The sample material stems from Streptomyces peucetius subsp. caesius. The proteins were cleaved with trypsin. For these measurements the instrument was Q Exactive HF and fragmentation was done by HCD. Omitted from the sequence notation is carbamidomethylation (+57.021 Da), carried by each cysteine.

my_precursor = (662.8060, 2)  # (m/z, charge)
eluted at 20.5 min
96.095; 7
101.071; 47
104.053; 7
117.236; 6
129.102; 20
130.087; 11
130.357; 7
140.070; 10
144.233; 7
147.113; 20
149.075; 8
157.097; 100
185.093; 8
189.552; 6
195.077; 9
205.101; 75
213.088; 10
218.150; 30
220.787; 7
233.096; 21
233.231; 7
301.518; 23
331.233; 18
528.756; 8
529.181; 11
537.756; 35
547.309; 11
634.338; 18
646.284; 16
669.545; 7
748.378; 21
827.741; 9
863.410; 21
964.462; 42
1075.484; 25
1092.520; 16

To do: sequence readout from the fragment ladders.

Precursor m/z 662.8060 at 2+ works out to 1323.597 Da neutral mass.

y series, C-terminal end first, starting from the mass of water plus a proton (19.018):
y1 147.113: +128.095 = K
y2 218.150: +71.037 = A
y3 331.233: +113.083 = L/I
y5 547.309: +216.076 = a gap (could be D + T, or E + S, in either order)
y6 634.338: +87.029 = S
y7 748.378: +114.040 = N
y8 863.410: +115.032 = D
y9 964.462: +101.052 = T
y10 1092.520: +128.058 = Q
Whole peptide (MH+) minus the last y ion: 232.08 = a gap (could be M + T, in either order)

Together the steps give [232.08]QTDNS[216.076]LAK, with each open stretch written as its mass. L = Leu or Ile.

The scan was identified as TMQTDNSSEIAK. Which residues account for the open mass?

TM weighs 232.088, for the gap of 232.08.
SE weighs 216.075, for the gap of 216.076.
Whole peptide: calculated 1323.598 Da, measured 1323.597.

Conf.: 99%
Interpreted peaks: {"Imm-Q": 101.071, "Imm-M": 104.053, "y1-H2O": 129.102, "y1-NH3": 130.087, "y1": 147.113, "a2": 205.101, "y2": 218.150, "b2": 233.096, "y3": 331.233, "y10-H2O²⁺": 537.756, "y5": 547.309, "y6": 634.338, "y7": 748.378, "y8": 863.410, "y9": 964.462, "y10-NH3": 1075.484, "y10": 1092.520}